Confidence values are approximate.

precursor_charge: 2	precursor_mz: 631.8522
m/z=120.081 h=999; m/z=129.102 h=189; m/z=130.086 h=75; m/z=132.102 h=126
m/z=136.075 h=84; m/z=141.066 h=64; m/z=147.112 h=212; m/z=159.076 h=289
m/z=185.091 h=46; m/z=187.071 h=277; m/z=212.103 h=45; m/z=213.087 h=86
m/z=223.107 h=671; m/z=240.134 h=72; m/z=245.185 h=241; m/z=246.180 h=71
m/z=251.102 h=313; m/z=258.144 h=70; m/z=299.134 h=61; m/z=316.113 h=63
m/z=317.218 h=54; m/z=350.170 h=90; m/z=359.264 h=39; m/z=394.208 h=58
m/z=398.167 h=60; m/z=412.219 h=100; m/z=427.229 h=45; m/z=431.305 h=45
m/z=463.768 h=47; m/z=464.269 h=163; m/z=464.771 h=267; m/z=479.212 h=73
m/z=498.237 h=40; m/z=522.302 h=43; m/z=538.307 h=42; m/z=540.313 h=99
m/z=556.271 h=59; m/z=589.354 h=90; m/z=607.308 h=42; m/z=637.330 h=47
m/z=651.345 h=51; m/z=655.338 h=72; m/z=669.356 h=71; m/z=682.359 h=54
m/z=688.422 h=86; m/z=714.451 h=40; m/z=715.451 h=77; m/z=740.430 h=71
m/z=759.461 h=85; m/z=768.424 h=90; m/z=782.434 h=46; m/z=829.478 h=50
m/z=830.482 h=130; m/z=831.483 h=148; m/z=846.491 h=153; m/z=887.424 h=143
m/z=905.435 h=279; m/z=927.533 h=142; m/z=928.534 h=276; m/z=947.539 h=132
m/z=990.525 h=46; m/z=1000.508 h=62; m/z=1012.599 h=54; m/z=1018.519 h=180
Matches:
* SYVEKPNSIIL - 99%
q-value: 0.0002; Precursor neutral mass: 1261.690 Da; Termini: one end was not made by the enzyme
Peak annotations: 132.102 [y1+], 136.075 [Imm-Y], 223.107 [a2+], 245.185 [y2+], 251.102 [b2+], 299.134 [int. PNS], 350.170 [b3+], 412.219 [int. PNSI], 427.229 [int. KPNS], 479.212 [b4+], 607.308 [b5+], 887.424 [b8-H2O+], 905.435 [b8+], 990.525 [a9+], 1000.508 [b9-H2O+], 1012.599 [y9+], 1018.519 [b9+]

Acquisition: The specimen is from Marchantia polymorpha. Digest: trypsin. MS instrument: Orbitrap Exploris 480 | fragmentation: HCD.